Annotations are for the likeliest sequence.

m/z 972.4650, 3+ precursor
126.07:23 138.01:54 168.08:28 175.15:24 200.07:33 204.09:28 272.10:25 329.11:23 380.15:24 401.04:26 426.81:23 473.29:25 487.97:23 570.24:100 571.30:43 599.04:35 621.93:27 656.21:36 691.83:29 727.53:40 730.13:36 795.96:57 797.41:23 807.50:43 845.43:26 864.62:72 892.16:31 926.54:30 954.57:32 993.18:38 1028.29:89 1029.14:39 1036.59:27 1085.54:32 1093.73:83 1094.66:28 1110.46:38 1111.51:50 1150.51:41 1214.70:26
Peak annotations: none
Likeliest peptide: unknown
Neutral mass: 2914.373 Da

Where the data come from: The sample is from Mus musculus. Recorded for this sample: material: endothelial cells. Recorded on Orbitrap Fusion Lumos. Low-resolution MS/MS; allow 0.5 m/z on fragment masses.